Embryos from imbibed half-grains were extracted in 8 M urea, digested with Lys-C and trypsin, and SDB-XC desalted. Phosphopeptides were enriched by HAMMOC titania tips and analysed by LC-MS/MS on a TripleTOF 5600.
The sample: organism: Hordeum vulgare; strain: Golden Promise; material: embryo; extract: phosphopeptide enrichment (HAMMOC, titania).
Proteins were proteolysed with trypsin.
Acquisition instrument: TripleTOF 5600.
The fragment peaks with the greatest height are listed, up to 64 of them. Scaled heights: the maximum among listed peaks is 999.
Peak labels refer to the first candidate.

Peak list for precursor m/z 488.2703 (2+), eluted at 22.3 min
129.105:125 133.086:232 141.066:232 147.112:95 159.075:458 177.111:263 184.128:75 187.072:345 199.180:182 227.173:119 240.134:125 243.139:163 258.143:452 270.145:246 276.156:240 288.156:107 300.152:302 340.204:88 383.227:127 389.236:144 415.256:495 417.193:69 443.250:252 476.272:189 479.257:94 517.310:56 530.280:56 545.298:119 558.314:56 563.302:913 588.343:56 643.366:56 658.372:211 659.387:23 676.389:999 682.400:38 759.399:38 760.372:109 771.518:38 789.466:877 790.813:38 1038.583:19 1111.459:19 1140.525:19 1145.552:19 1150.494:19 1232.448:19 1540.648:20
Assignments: y1 +K (147.112) | y2 +E (276.156) | y3 +I (389.236) | y4 +S (476.272) | y5 +S (563.302) | y6 +L (676.389) | y7 +L (789.466) | b2 +GE (187.072) | b3 +L (300.152) | y2-H2O (258.143) | y5-H2O (545.298) | y6-H2O (658.372) | a2 (159.075) | prec-H2O^2 (479.257) | int. LL-CO (199.180) | int. LL (227.173) | int. LSS-H2O (270.145) | int. LSS (288.156) | int. SSIE (417.193) | int. ELLS (443.250)
Top candidate: GELLSSIEK
Assignment confidence: confident, 99%
Mods: none
Calculated mass: 974.5284 Da
Precursor mass error: -2.4 ppm
Backbone bonds with an ion: 7 of 8
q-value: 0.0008
Neutral mass: 974.526 Da
Residues whose order the peaks leave open: G1-E2